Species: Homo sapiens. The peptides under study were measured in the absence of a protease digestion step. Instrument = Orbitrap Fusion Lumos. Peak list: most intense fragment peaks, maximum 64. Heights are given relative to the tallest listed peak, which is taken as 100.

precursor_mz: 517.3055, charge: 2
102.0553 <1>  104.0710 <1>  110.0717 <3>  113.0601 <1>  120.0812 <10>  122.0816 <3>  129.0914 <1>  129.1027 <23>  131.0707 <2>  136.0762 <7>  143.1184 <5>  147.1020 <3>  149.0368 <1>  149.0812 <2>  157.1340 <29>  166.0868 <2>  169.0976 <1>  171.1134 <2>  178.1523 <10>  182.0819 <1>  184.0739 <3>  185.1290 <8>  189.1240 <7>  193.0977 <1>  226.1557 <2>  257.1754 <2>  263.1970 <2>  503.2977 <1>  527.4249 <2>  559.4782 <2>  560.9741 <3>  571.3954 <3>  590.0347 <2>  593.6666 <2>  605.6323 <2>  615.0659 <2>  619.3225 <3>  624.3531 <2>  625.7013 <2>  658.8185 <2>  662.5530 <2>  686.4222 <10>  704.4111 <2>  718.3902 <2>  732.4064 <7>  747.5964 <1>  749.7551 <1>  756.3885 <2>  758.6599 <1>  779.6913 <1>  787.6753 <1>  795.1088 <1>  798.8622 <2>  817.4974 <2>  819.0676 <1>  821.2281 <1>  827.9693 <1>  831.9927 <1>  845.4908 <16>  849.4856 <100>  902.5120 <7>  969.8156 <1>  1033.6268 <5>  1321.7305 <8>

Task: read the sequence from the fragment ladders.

The neutral mass calculated from the precursor m/z 517.3055 and charge 2+ is 1032.596 Da.

y series read C-terminus first; origin at water plus a proton (19.018):
y2 189.1240: +170.1062 = perhaps A + V, or G + L/I (order unknown)
y(n) 571.3954: +382.2714 = an unread stretch
y(n) 686.4222: +115.0268 = D
y(n) 849.4856: +163.0634 = Y
MH+ - last y ion: 184.12 = perhaps A + L/I (order unknown)

b ladder, read from the N-terminal end, beginning with a proton (1.007):
b2 185.1290: +184.1217 = perhaps A + L/I (order unknown)
b(n) 619.3225: +434.1935 = an unread stretch
b(n) 732.4064: +113.0839 = L/I
b(n) 845.4908: +113.0844 = L/I
b(n) 902.5120: +57.0212 = G
Step from the last b ion to MH+ less water: 113.08 = L/I

From b 619.3225, y 571.3954 and the neutral mass: 156.11 = R

These steps get as far as (184.1217 Da)YDRLLGL, leaving the gaps open. Mass does not tell L from I, so L stands for either.

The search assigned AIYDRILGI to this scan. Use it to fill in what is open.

184.1217 Da is AI, whose residues add up to 184.121.
Whole peptide: calculated 1032.597 Da, measured 1032.596.

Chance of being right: 99%
Interpreted peaks: y7 (849.4856) | a2 (157.1340) | b7 (845.4908) | y6 (686.4222) | b2 (185.1290) | b6 (732.4064) | y2 (189.1240) | imm Y (136.0762) | b8 (902.5120) | y5 (571.3954) | b5 (619.3225) | a6 (704.4111) | a7 (817.4974) | y2-H2O (171.1134)